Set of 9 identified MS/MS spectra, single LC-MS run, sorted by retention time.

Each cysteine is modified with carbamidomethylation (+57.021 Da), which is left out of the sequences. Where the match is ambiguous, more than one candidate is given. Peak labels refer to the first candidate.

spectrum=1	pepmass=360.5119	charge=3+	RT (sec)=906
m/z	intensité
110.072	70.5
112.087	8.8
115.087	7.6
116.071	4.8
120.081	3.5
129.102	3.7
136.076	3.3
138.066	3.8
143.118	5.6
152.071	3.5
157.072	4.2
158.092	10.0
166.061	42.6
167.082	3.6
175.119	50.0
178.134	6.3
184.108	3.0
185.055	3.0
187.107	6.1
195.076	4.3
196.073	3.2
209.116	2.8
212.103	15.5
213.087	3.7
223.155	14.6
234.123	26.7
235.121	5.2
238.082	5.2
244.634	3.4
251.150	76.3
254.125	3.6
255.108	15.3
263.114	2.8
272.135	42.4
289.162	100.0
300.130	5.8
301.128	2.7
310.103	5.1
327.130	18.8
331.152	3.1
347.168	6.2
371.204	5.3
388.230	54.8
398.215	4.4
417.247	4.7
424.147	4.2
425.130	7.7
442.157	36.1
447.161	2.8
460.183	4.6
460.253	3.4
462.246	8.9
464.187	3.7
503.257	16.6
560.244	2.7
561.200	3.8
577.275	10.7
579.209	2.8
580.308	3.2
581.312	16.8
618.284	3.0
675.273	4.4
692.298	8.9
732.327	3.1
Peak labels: 110.072 -> immonium H, 112.087 -> immonium R-NH3, 158.092 -> y1-NH3, 175.119 -> y1, 184.108 -> int PN-CO, 212.103 -> int PN, 223.155 -> a2, 235.121 -> int HP, 251.150 -> b2, 272.135 -> y2-NH3, 289.162 -> y2, 327.130 -> int PND, 371.204 -> y3-NH3, 388.230 -> y3, 442.157 -> int PNDD, 462.246 -> b4, 464.187 -> int HPND, 503.257 -> y4, 560.244 -> b5-NH3, 577.275 -> b5, 618.284 -> y5, 675.273 -> b6-NH3, 692.298 -> b6, 732.327 -> y6
Likeliest peptide: IHPNDDVNR
Match confidence: 99%
Calculated mass: 1078.5156 Da | Explained intensity: 69% | Taxon: Bacillus amyloliquefaciens

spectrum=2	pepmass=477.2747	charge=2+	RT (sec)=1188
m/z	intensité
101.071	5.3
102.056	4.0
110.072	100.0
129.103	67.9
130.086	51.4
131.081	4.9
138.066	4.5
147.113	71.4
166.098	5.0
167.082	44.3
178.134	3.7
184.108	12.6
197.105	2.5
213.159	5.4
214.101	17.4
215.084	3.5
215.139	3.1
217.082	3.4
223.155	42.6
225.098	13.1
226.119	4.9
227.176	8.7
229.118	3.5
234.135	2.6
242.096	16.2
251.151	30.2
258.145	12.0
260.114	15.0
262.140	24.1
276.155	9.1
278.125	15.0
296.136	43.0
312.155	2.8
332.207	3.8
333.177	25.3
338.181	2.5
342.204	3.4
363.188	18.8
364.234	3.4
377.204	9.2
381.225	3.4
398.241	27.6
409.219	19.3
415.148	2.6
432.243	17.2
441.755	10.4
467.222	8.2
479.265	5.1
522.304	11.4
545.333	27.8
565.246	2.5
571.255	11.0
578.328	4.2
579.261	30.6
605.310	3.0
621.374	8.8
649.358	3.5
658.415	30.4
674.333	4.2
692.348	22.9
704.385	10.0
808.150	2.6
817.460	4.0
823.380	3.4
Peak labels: 110.072 -> immonium H, 129.103 -> y1-H2O, 130.086 -> y1-NH3, 131.081 -> a2, 147.113 -> y1, 197.105 -> int SH-CO, 213.159 -> int LV, 223.155 -> int HI-CO, 225.098 -> int SH, 227.176 -> int IL, 251.151 -> int HI, 262.140 -> y2, 278.125 -> b3-H2O, 296.136 -> b3, 333.177 -> y3, 338.181 -> int SHI, 364.234 -> int HIL, 381.225 -> a4, 398.241 -> y7^2+, 409.219 -> b4, 432.243 -> y4, 441.755 -> y8^2+, 522.304 -> b5, 545.333 -> y5, 621.374 -> b6, 658.415 -> y6
Likeliest peptide: ASHILVADK
Match confidence: 99%
Calculated mass: 952.5342 Da | Explained intensity: 67% | Taxon: Bacillus amyloliquefaciens

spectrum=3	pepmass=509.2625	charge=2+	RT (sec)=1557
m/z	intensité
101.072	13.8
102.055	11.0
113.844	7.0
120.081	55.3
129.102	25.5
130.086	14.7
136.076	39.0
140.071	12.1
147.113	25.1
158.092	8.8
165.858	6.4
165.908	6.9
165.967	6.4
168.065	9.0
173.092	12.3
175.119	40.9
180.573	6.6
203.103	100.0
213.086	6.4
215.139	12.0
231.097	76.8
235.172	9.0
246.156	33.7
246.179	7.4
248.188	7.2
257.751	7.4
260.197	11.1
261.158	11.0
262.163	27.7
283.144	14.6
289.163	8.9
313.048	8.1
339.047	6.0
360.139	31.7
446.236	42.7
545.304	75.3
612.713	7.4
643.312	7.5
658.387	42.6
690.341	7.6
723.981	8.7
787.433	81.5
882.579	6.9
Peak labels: 102.055 -> immonium E, 158.092 -> y1-NH3, 175.119 -> y1, 203.103 -> a2, 213.086 -> b2-H2O, 231.097 -> b2, 246.156 -> y2, 360.139 -> b3, 446.236 -> y4, 545.304 -> y5, 658.387 -> y6, 787.433 -> y7
Likeliest peptide: TEEIVAEAR
Match confidence: 99%
Calculated mass: 1016.5138 Da | Explained intensity: 57% | Taxon: Bacillus amyloliquefaciens

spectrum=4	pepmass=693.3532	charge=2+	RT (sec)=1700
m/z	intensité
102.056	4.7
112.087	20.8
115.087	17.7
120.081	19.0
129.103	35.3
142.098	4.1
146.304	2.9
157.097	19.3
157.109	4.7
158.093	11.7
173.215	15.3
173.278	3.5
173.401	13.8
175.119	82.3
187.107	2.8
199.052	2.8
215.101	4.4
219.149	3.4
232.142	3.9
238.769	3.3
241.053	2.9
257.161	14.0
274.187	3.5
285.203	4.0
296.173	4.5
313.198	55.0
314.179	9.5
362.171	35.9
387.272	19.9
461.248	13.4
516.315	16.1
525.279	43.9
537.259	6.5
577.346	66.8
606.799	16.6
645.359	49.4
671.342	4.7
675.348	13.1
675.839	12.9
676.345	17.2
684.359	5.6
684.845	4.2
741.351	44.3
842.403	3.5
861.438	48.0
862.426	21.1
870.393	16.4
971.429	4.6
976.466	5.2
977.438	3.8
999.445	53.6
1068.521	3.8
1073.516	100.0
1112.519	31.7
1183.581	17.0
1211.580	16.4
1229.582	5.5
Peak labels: 102.056 -> immonium E, 112.087 -> immonium R-NH3, 129.103 -> a2, 157.097 -> b2, 157.109 -> y1-H2O, 158.093 -> y1-NH3, 175.119 -> y1, 257.161 -> y2-NH3, 274.187 -> y2, 285.203 -> a3, 296.173 -> b3-NH3, 313.198 -> b3, 362.171 -> b7-H2O^2+, 387.272 -> y3, 516.315 -> y4, 525.279 -> b5, 537.259 -> y9^2+, 606.799 -> y10-NH3^2+, 645.359 -> y5, 684.359 -> prec-H2O^2+, 684.845 -> prec-NH3^2+, 741.351 -> b7, 842.403 -> a8, 861.438 -> y7, 870.393 -> b8, 976.466 -> y8, 999.445 -> b9, 1073.516 -> y9, 1112.519 -> b10, 1211.580 -> b11
Likeliest peptide: GVRPDTDEEIVR
Match confidence: 99%
Calculated mass: 1384.6947 Da | Explained intensity: 73% | Taxon: Bacillus amyloliquefaciens

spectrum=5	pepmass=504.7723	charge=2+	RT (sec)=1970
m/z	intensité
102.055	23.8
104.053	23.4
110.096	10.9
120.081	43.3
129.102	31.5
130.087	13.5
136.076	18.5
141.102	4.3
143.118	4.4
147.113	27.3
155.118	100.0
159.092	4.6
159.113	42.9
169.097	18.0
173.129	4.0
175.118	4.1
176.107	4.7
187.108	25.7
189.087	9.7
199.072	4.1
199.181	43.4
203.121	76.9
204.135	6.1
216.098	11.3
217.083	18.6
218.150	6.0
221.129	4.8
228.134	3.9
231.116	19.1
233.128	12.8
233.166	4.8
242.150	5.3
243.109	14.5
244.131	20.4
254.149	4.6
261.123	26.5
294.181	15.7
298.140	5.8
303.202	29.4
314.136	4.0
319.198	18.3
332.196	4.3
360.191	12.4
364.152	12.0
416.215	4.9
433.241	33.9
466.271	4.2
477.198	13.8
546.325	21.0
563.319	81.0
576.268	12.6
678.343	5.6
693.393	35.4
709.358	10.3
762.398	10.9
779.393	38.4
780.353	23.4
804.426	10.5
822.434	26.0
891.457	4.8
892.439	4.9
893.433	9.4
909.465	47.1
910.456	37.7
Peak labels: 102.055 -> immonium E, 120.081 -> immonium F, 129.102 -> y1-H2O, 130.087 -> y1-NH3, 147.113 -> y1, 159.113 -> a2, 169.097 -> b2-H2O, 187.108 -> b2, 218.150 -> y2, 298.140 -> b3-H2O, 319.198 -> y3, 364.152 -> int SEF, 416.215 -> y4-NH3, 433.241 -> y4, 546.325 -> y5, 693.393 -> y6, 804.426 -> y7-H2O, 822.434 -> y7, 891.457 -> y8-H2O, 892.439 -> y8-NH3, 909.465 -> y8
Likeliest peptide: VSEFINTAK
Match confidence: 99%
Calculated mass: 1007.5288 Da | Explained intensity: 37% | Taxon: Bacillus amyloliquefaciens
Probable second peptide in the scan: VMTDPYVGK/2 at m/z 505.25, with 204.135 -> y2, 231.116 -> b2, 303.202 -> y3, 563.319 -> y5, 678.343 -> y6, 779.393 -> y7

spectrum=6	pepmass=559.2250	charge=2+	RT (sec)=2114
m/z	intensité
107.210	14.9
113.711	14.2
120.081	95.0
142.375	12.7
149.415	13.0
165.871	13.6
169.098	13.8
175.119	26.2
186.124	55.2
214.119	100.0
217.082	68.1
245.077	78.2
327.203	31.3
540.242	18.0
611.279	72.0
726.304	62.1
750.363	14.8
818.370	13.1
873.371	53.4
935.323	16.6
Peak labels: 120.081 -> immonium F, 175.119 -> y1, 217.082 -> a2, 245.077 -> b2, 540.242 -> y4, 611.279 -> y5, 726.304 -> y6, 873.371 -> y7
Likeliest peptide: DEFDAYSDR
Match confidence: 99%
Calculated mass: 1116.4360 Da | Explained intensity: 60%

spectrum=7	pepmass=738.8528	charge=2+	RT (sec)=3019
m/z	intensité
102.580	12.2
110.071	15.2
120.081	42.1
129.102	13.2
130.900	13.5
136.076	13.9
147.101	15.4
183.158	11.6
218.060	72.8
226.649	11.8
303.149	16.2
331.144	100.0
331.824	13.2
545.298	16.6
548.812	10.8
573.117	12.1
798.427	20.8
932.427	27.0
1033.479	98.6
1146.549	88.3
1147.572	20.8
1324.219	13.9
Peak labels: 218.060 -> b2, 303.149 -> a3, 331.144 -> b3, 545.298 -> y5, 932.427 -> y8, 1033.479 -> y9, 1146.549 -> y10
Likeliest peptide: CGILTEEEEGAIR
Match confidence: 90%
Calculated mass: 1475.6926 Da | Explained intensity: 64% | Taxon: Bacillus amyloliquefaciens

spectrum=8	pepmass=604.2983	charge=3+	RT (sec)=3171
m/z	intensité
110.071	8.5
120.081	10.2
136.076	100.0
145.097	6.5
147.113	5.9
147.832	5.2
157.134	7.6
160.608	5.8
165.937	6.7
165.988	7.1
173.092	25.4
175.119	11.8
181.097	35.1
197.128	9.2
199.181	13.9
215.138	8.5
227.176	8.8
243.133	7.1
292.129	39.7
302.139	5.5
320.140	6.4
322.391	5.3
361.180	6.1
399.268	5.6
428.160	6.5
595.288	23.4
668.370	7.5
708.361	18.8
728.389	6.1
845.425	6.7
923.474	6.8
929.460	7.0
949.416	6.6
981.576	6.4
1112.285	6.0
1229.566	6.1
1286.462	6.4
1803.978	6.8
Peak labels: 110.071 -> immonium H, 136.076 -> immonium Y, 175.119 -> y1, 181.097 -> y3^2+, 199.181 -> int LL-CO, 227.176 -> int LL, 292.129 -> b2, 361.180 -> y3, 595.288 -> y5, 708.361 -> y6, 845.425 -> y7, 949.416 -> b8-NH3
Likeliest peptide: YQLLAETM[Oxidation]HLAYADR
Match confidence: 90%
Calculated mass: 1809.8720 Da | Explained intensity: 59%

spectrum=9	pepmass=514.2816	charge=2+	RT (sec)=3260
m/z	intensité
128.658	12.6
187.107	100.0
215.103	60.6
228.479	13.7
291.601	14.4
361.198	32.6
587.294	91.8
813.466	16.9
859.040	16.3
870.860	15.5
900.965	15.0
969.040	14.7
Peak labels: 187.107 -> a2, 215.103 -> b2, 361.198 -> y2, 587.294 -> y4, 813.466 -> y6
Likeliest peptide: DVIIPEWR
Match confidence: 90%
Calculated mass: 1026.5498 Da | Explained intensity: 75%

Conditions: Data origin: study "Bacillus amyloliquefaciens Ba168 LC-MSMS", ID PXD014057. The sample was sourced from Bacillus amyloliquefaciens. Recorded for this sample: strain: Ba168 (CGMCC 6462); material: culture supernatant proteins; medium: inorganic nitrogen medium (glucose, ammonium sulfate); time: 72 h; extract: ammonium sulfate precipitate, tryptic digest. The peptides result from digestion with trypsin. Spectra were acquired on Q Exactive.